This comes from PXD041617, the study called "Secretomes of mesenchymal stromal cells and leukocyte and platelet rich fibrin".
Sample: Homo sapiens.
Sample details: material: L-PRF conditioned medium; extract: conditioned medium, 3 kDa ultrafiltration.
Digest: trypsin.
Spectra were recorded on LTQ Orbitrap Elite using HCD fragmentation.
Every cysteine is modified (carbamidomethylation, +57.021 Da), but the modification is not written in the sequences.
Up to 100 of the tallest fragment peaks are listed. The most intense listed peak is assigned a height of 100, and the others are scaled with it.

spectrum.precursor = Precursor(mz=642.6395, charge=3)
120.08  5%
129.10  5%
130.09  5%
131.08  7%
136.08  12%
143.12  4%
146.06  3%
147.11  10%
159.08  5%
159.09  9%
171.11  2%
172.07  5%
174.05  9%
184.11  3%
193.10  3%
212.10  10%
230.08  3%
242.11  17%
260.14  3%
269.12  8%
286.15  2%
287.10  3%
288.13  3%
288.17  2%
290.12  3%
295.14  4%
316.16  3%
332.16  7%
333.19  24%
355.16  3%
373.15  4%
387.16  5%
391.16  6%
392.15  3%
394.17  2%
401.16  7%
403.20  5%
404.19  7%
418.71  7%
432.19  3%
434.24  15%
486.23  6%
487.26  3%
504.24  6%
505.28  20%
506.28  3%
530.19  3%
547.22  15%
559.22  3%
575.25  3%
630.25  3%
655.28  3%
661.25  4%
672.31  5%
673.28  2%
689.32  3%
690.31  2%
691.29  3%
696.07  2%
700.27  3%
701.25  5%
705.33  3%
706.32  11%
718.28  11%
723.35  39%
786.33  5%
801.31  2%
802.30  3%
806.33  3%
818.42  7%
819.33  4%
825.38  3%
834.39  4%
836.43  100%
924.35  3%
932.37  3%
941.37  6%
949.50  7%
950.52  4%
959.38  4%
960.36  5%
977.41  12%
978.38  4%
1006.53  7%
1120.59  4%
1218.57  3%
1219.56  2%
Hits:
1. ASTPNGYDNGIIW[Dioxidation]ATWK | 90%
Modifications: dioxidation on W13 | Calculated monoisotopic mass: 1924.8955 Da | Intensity explained: 72% | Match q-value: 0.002 | Species: Homo sapiens | Residues whose order the peaks leave open: A1-S2, T3-Y7
Ions assigned:
y1-H2O 129.10
y1-NH3 130.09
a2 131.08
Y immonium 136.08
internal GI-CO 143.12
y1 147.11
b2 159.08
W immonium 159.09
internal GI 171.11
internal NG 172.07
internal PN-CO 184.11
internal PN 212.10
internal DN 230.08
b3-H2O 242.11
internal PNG 269.12
internal DNG 287.10
internal TW 288.13
y2-NH3 316.16
internal IW[Dioxidation] 332.16
y2 333.19
internal IW[Dioxidation]A 403.20
y6^2 418.71
internal PNGY 432.19
y3 434.24
internal IW[Dioxidation]AT 504.24
y4 505.28
internal PNGYD 547.22
internal PNGYDN 661.25
b7-H2O 673.28
b7 691.29
y5-H2O 705.33
y5-NH3 706.32
y5 723.35
b8 806.33
y6-H2O 818.42
y14-NH3^2 825.38
y6 836.43
y7 949.50
b10-H2O 959.38
b10-NH3 960.36
b10 977.41
y8 1006.53
y9 1120.59
y10-NH3 1218.57